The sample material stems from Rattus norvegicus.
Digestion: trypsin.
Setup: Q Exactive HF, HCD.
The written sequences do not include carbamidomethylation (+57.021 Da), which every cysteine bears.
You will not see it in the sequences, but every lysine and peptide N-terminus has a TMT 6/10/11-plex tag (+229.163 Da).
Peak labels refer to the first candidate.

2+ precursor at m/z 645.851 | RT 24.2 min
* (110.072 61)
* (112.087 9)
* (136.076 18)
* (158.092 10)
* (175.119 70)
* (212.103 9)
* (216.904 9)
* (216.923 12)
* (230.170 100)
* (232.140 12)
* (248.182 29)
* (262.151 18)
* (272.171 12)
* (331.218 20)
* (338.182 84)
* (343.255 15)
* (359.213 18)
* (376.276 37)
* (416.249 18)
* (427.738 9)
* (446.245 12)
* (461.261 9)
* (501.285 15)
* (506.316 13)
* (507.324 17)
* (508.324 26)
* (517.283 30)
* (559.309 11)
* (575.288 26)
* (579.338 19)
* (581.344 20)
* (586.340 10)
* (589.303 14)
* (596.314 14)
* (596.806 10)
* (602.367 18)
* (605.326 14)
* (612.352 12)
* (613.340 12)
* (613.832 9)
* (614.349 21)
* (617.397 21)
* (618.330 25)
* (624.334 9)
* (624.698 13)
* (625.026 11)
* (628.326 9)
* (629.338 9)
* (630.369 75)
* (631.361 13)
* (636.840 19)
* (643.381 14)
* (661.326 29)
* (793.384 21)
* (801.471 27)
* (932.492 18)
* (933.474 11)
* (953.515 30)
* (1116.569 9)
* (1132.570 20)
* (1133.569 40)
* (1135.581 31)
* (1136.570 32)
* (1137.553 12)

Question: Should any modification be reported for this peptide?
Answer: No modifications to list.

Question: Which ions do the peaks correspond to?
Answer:
175.119 → y_1
338.182 → y_2
661.326 → y_5
932.492 → y_8
359.213 → b_1
517.283 → b_3
630.369 → b_4
953.515 → b_7
158.092 → y_1-NH3
612.352 → b_4-H2O
331.218 → a_1
636.840 → prec-H2O^2
112.087 → immonium R-NH3
136.076 → immonium Y
230.170 → cleaved tag

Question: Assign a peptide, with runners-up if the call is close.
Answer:
1. EGTIPPEYR, 98%

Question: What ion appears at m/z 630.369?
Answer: Peak at m/z 630.369, assigned b_4: the first 4 residues (EGTI), charge 1+.

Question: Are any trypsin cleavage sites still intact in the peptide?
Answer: No missed cleavages.

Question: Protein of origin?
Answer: Calpastatin (Cast, P27321), residues 236 to 244.

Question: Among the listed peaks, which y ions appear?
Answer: y1, y2, y5 and y8.